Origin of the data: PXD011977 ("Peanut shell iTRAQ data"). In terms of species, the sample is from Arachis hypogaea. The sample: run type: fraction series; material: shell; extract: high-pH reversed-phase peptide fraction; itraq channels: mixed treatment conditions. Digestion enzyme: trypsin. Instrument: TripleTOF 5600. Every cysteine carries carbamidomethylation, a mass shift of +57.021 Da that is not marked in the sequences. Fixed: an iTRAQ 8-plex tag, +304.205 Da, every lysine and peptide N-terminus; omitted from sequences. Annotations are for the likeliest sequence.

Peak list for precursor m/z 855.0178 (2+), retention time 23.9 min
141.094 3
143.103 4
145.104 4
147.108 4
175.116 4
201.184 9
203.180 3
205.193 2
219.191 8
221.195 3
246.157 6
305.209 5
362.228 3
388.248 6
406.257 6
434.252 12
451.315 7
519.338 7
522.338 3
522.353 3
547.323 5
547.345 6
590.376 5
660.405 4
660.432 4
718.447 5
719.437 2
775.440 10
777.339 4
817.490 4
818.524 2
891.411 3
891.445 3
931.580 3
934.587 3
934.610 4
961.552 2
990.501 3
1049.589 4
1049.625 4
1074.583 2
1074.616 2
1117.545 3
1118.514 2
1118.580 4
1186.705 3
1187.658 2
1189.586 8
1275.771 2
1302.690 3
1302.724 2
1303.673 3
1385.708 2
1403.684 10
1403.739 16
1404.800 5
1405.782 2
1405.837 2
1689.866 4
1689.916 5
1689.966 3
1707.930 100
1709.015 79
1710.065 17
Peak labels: y(1) (451.315), y(2) (522.353), y(6) (934.587), y(7) (1049.625), y(9) (1275.771), b(1) (434.252), b(2) (547.345), b(3) (660.432), b(4) (775.440), b(7) (1074.583), b(8) (1187.658), a(1) (406.257), a(2) (519.338), precursor (1709.015), whole tag (305.209)
Best candidate: ELLN[+0.9840]GELIAK
Confidence: leaning, 75%
Also possible: none
Precursor neutral mass: 1708.021 Da